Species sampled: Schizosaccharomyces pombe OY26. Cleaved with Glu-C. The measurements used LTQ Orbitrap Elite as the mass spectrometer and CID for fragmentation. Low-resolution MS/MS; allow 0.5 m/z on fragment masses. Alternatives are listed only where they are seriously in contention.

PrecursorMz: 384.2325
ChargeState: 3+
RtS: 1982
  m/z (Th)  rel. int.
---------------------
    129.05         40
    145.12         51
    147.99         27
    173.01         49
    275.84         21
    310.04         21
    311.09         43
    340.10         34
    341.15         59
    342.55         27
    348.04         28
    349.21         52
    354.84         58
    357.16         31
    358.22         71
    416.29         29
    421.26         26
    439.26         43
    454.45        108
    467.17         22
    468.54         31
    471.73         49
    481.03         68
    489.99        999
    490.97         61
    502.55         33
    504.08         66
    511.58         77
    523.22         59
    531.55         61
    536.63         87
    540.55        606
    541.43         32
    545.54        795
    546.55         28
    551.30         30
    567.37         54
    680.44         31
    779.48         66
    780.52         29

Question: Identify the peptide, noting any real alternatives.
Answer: ATAKVIKKYE
Certainty: almost certain

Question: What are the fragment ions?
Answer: a2 = 145.12; y1 = 147.99; y2 = 311.09; y3 = 439.26; y7^2 = 454.45; y8^2 = 489.99; y9^2 = 540.55; y4 = 567.37; y5 = 680.44; y6 = 779.48; y6 13C = 780.52

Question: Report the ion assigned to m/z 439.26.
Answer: The annotation at m/z 439.26 is y3, which stands for the last 3 residues (KYE), charge 1+.